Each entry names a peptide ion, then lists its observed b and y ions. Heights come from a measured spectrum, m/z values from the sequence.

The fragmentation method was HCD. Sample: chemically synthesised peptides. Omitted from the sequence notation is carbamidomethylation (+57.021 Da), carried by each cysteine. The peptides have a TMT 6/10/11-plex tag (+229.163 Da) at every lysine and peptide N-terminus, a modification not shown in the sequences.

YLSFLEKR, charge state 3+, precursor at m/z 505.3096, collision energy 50
175.119:82% "y1"
266.692:22% "y2++"
393.234:100% "b1"
461.290:3% "y5++"
504.806:2% "y6++"
506.318:61% "b2"
532.377:8% "y2"
561.348:2% "y7++"
593.350:68% "b3"
661.419:2% "y3"
740.418:14% "b4"
774.503:2% "y4"
853.502:7% "b5"
921.572:2% "y5"
982.545:2% "b6"
1008.604:4% "y6"
1121.688:2% "y7"

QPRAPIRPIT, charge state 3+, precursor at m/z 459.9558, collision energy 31
120.066:22% "y1"
306.195:67% "b3++"
341.714:33% "b4++"
348.724:11% "y6++"
358.229:78% "b1"
446.782:33% "b6++"
510.819:22% "y9++"
599.388:11% "y5"
696.440:100% "y6"
767.477:56% "y7"

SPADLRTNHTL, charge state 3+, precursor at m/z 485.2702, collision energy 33
132.102:5% "y1"
233.150:18% "y2"
317.202:10% "b1"
370.208:1% "y3"
371.204:8% "y6++"
427.746:32% "y7++"
435.256:3% "b6++"
542.801:44% "b8++"
569.304:2% "y10++"
600.319:100% "b4"
611.331:36% "b9++"
661.854:2% "b10++"

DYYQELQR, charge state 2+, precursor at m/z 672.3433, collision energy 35
175.119:100% "y1"
303.178:13% "y2"
345.197:82% "b1"
416.262:50% "y3"
508.260:57% "b2"
545.304:11% "y4"
671.324:69% "b3"
673.363:21% "y5"
799.382:54% "b4"
836.426:19% "y6"
928.425:96% "b5"
999.489:66% "y7"
1041.509:24% "b6"
1169.568:12% "b7"

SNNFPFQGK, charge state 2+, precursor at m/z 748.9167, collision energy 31
317.202:14% "b1"
376.276:11% "y1"
403.242:5% "y5++"
431.245:12% "b2"
433.297:27% "y2"
545.288:32% "b3"
561.356:13% "y3"
692.357:63% "b4"
708.424:8% "y4"
789.409:4% "b5"
805.477:100% "y5"
936.478:9% "b6"
952.545:17% "y6"
1064.536:15% "b7"
1066.588:9% "y7"
1121.558:5% "b8"
1180.631:10% "y8"

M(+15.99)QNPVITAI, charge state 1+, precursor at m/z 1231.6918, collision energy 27
377.206:10% "b1"
505.264:15% "b2"
613.392:9% "y6"
619.307:74% "b3"
716.360:6% "b4"
727.435:2% "y7"
815.428:63% "b5"
855.493:3% "y8"
928.512:100% "b6"
1029.560:52% "b7"
1100.597:39% "b8"

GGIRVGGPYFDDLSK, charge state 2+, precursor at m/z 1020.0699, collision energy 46
287.192:39% "b1"
344.213:100% "b2"
376.276:82% "y1"
457.297:69% "b3"
463.308:43% "y2"
576.392:43% "y3"
613.398:41% "b4"
674.864:10% "b11++"
691.419:18% "y4"
732.378:10% "b12++"
769.488:10% "b6"
826.510:5% "b7"
1348.721:21% "b11"
1463.748:11% "b12"

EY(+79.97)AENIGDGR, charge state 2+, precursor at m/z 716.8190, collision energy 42
175.119:18% "y1"
232.140:100% "y2"
347.167:10% "y3"
359.213:14% "b1"
404.189:6% "y4"
517.273:3% "y5"
602.242:10% "b2"
631.316:4% "y6"
673.280:9% "b3"
760.358:1% "y7"
802.322:8% "b4"
831.396:1% "y8"
916.365:14% "b5"
1029.449:2% "b6"
1074.425:1% "y9"
1086.471:1% "b7"
1201.498:3% "b8"

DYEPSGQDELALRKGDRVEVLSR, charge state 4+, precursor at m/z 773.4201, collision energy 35
175.119:100% "y1"
262.151:8% "y2"
344.193:4% "y9+++"
345.197:87% "b1"
375.235:3% "y3"
429.761:36% "y7++"
474.303:15% "y4"
508.260:25% "b2"
603.346:4% "y5"
614.381:12% "y14+++"
637.303:88% "b3"
657.395:29% "y15+++"
694.415:6% "y10++"
702.414:15% "y6"
734.356:6% "b4"
745.055:10% "b16+++"
818.792:21% "y20+++"
821.388:9% "b5"
878.409:9% "b6"
916.161:7% "y22+++"
972.854:11% "b22+++"
1117.079:5% "b16++"
1121.495:15% "b8"
1250.537:5% "b9"

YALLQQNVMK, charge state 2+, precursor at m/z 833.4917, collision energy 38
376.276:71% "y1"
393.234:54% "b1"
464.271:92% "b2"
507.316:53% "y2"
577.355:100% "b3"
606.385:18% "y3"
690.439:53% "b4"
720.428:29% "y4"
818.497:25% "b5"
848.486:25% "y5"
946.556:17% "b6"
976.545:23% "y6"
1060.599:18% "b7"
1089.629:17% "y7"
1159.667:12% "b8"
1202.713:11% "y8"
1273.750:10% "y9"
1290.708:3% "b9"

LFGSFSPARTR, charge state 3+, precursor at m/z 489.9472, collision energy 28
175.119:53% "y1"
276.167:13% "y2"
300.682:99% "y5++"
343.254:33% "b1"
344.198:47% "y6++"
417.733:14% "y7++"
503.305:8% "y4"
547.344:22% "b3"
563.294:80% "y10++"
596.837:19% "b9++"
600.358:60% "y5"
634.376:100% "b4"
647.361:38% "b10++"
781.445:53% "b5"
868.477:29% "b6"

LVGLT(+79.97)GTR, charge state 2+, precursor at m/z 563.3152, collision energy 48
175.119:100% "y1"
276.167:7% "y2"
333.188:20% "y3"
343.254:92% "b1"
442.323:38% "b2"
499.344:81% "b3"
612.428:17% "b4"